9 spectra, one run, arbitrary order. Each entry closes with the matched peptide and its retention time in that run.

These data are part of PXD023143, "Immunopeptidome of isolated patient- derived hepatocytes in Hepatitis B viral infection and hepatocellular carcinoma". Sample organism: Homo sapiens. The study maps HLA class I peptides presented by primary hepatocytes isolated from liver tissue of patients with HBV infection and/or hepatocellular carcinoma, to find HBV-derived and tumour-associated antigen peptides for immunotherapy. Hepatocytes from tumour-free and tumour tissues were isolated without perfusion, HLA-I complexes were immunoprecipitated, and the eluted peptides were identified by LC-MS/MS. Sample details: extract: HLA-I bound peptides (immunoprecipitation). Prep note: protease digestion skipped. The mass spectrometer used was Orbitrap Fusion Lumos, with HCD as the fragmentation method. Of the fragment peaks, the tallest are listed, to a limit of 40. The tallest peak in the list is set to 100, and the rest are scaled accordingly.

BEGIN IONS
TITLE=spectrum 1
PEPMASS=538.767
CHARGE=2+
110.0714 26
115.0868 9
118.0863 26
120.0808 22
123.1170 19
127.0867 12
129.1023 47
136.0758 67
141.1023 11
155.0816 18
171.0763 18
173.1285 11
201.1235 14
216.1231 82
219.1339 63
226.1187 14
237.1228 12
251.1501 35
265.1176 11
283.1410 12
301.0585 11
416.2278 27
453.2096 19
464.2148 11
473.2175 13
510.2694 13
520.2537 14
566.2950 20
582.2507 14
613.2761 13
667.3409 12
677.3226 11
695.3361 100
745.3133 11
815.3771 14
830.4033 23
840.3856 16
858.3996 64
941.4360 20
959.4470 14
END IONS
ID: LHSDLEYTV [very high]
Labelled peaks:
imm. H 110.0714
y1+ 118.0863
imm. Y 136.0758
y2-H2O+ 201.1235
y2+ 219.1339
int(YT-CO) 237.1228
b2+ 251.1501
int(YT) 265.1176
b4+ 453.2096
y8-H2O++ 473.2175
b5+ 566.2950
a6+ 667.3409
b6-H2O+ 677.3226
b6+ 695.3361
a7+ 830.4033
b7-H2O+ 840.3856
b7+ 858.3996
b8-H2O+ 941.4360
b8+ 959.4470
tR = 53.0 min

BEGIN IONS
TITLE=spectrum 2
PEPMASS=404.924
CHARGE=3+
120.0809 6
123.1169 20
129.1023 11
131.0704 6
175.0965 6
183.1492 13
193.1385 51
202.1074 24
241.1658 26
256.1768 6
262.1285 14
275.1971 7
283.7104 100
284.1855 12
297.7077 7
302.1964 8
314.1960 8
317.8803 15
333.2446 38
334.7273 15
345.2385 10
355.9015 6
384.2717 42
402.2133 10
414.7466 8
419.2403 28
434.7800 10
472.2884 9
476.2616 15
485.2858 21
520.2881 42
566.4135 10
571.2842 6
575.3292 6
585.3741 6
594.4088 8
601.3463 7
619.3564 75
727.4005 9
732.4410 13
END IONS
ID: RVKPIVTPRF [very high]
Labelled peaks:
b2-NH3++ 120.0809
b4++ 241.1658
b2+ 256.1768
b5++ 297.7077
b3+ 384.2717
y3-NH3+ 402.2133
y3+ 419.2403
y4+ 520.2881
a5+ 566.4135
b5+ 594.4088
y5-H2O+ 601.3463
y5+ 619.3564
y6+ 732.4410
tR = 44.1 min

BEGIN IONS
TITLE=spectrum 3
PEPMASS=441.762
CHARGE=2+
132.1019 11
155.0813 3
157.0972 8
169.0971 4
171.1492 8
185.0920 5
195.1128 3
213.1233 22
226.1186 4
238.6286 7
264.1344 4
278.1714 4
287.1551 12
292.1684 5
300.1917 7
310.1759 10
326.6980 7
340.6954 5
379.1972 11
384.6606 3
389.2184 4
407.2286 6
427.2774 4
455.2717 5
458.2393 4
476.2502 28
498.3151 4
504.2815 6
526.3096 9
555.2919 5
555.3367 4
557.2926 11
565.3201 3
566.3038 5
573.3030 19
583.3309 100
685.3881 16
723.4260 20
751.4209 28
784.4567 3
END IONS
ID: QRAVAGPAL [very high]
Labelled peaks:
y1+ 132.1019
int(GP) 155.0813
int(PA) 169.0971
int(AGP) 226.1186
b6++ 292.1684
y3+ 300.1917
b7++ 340.6954
a4+ 427.2774
b4+ 455.2717
a5+ 498.3151
b5+ 526.3096
a6+ 555.3367
b6-H2O+ 565.3201
b6-NH3+ 566.3038
b6+ 583.3309
a8+ 723.4260
b8+ 751.4209
tR = 41.0 min

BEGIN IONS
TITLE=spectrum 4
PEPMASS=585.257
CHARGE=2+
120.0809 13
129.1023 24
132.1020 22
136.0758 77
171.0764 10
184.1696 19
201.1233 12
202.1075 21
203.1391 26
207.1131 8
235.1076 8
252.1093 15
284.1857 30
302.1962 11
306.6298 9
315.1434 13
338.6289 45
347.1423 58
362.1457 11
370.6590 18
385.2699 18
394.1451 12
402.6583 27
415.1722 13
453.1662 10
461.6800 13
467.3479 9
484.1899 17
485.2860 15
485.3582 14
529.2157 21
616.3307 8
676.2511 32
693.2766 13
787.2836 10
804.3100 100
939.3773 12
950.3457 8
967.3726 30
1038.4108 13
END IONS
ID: NHYNM[+15.9949]QYAL [very high]
Labelled peaks:
y1+ 132.1020
imm. Y 136.0758
y2+ 203.1391
int(YA-CO) 207.1131
int(YA) 235.1076
b2+ 252.1093
b5++ 338.6289
b6-NH3++ 394.1451
b6++ 402.6583
b3+ 415.1722
b7++ 484.1899
b4+ 529.2157
b5+ 676.2511
b6-NH3+ 787.2836
b6+ 804.3100
a7+ 939.3773
b7-NH3+ 950.3457
b7+ 967.3726
b8+ 1038.4108
tR = 45.1 min

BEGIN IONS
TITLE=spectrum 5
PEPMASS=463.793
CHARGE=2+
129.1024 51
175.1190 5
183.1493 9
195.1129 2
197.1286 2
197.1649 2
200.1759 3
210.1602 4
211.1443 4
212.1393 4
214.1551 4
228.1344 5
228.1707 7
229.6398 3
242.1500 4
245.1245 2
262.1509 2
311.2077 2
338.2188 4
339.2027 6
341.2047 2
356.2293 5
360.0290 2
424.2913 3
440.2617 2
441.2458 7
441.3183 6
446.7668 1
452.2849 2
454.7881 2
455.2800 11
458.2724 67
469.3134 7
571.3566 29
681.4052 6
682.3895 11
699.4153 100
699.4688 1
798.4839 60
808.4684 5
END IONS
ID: KVQIPVSR [very high]
Labelled peaks:
y1+ 175.1190
int(PV) 197.1286
a2+ 200.1759
b2-H2O+ 210.1602
b2-NH3+ 211.1443
int(QI-CO) 214.1551
int(VQ) 228.1344
b2+ 228.1707
y4++ 229.6398
int(QI) 242.1500
y2-NH3+ 245.1245
y2+ 262.1509
b3-H2O+ 338.2188
b3-NH3+ 339.2027
y6-H2O++ 341.2047
b3+ 356.2293
y4-H2O+ 440.2617
y4-NH3+ 441.2458
a4+ 441.3183
b4-NH3+ 452.2849
prec-H2O++ 454.7881
prec-NH3++ 455.2800
y4+ 458.2724
b4+ 469.3134
y5+ 571.3566
y6-H2O+ 681.4052
y6-NH3+ 682.3895
y6+ 699.4153
y7+ 798.4839
tR = 34.5 min

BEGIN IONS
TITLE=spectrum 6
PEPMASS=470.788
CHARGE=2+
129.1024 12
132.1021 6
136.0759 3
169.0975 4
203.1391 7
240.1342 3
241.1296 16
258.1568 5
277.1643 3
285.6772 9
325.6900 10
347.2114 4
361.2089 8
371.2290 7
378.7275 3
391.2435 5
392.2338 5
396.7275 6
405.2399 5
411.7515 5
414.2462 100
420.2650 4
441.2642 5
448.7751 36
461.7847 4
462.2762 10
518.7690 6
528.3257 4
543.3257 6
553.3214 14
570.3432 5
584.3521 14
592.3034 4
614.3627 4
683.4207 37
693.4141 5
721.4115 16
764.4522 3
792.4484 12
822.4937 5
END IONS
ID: TRVGRPAAL [very high]
Labelled peaks:
y1+ 132.1021
int(PA) 169.0975
y2+ 203.1391
int(PAA) 240.1342
b2-NH3+ 241.1296
b2+ 258.1568
b5-NH3++ 277.1643
b5++ 285.6772
b6-NH3++ 325.6900
b7-NH3++ 361.2089
y4+ 371.2290
b8-NH3++ 396.7275
b8++ 405.2399
y8-NH3++ 411.7515
b4+ 414.2462
y8++ 420.2650
prec-H2O++ 461.7847
prec-NH3++ 462.2762
b5-NH3+ 553.3214
b5+ 570.3432
y6+ 584.3521
y7+ 683.4207
b7-NH3+ 721.4115
b8-NH3+ 792.4484
y8-NH3+ 822.4937
tR = 31.1 min

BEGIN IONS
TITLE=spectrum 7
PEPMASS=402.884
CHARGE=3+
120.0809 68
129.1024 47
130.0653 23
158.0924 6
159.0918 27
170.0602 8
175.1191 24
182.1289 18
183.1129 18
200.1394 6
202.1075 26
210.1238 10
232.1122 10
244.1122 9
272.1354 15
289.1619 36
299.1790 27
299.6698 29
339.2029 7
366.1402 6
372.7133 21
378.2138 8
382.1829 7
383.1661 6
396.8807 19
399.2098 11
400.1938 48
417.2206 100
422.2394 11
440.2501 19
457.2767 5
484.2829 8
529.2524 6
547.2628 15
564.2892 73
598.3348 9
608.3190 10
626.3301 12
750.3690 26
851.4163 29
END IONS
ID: QVKTWFQNR [very high]
Labelled peaks:
imm. F 120.0809
y1-NH3+ 158.0924
imm. W 159.0918
y1+ 175.1191
a2+ 200.1394
b2-H2O+ 210.1238
y2-NH3+ 272.1354
y2+ 289.1619
b3-NH3+ 339.2029
prec-H2O+++ 396.8807
y3-H2O+ 399.2098
y3-NH3+ 400.1938
y3+ 417.2206
b4-NH3+ 440.2501
b4+ 457.2767
y4-NH3+ 547.2628
y4+ 564.2892
b5-NH3+ 626.3301
y5+ 750.3690
y6+ 851.4163
tR = 44.2 min

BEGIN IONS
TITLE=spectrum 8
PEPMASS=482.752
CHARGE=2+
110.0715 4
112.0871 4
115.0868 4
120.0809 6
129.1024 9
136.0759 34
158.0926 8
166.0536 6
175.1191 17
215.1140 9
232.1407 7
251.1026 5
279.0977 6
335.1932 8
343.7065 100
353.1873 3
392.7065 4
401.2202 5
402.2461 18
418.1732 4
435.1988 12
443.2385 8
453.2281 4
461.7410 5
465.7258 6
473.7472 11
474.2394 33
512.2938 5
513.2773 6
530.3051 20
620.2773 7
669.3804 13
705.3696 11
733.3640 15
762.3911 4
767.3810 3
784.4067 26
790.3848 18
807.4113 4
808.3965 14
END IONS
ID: YDRQGIGR [very high]
Labelled peaks:
imm. R-NH3 112.0871
imm. Y 136.0759
y1-NH3+ 158.0926
y1+ 175.1191
y2-NH3+ 215.1140
y2+ 232.1407
a2+ 251.1026
b2+ 279.0977
y6-NH3++ 335.1932
y6++ 343.7065
y7-NH3++ 392.7065
y7++ 401.2202
y4+ 402.2461
b3-NH3+ 418.1732
b3+ 435.1988
prec-H2O++ 473.7472
prec-NH3++ 474.2394
y5-NH3+ 513.2773
y5+ 530.3051
b5+ 620.2773
y6-NH3+ 669.3804
a6+ 705.3696
b6+ 733.3640
a7+ 762.3911
y7-NH3+ 784.4067
b7+ 790.3848
tR = 36.3 min

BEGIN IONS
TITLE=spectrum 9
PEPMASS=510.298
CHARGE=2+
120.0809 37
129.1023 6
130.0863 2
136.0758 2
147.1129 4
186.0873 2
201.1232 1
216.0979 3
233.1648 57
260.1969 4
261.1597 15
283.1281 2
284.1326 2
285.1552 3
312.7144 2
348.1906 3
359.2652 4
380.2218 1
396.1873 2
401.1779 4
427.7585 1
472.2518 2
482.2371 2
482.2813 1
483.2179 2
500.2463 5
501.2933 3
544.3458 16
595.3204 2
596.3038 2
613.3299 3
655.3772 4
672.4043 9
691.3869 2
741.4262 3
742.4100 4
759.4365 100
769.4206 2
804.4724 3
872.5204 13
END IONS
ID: FLSQGQVLK [very high]
Labelled peaks:
imm. F 120.0809
y1-H2O+ 129.1023
y1-NH3+ 130.0863
y1+ 147.1129
int(QG) 186.0873
int(LS) 201.1232
int(SQ) 216.0979
a2+ 233.1648
y2+ 260.1969
b2+ 261.1597
int(GQV) 285.1552
b3+ 348.1906
y3+ 359.2652
y7++ 380.2218
int(SQGQ) 401.1779
y8-H2O++ 427.7585
prec-H2O++ 501.2933
y5+ 544.3458
y6-NH3+ 655.3772
y6+ 672.4043
y7-H2O+ 741.4262
y7-NH3+ 742.4100
y7+ 759.4365
y8+ 872.5204
tR = 48.4 min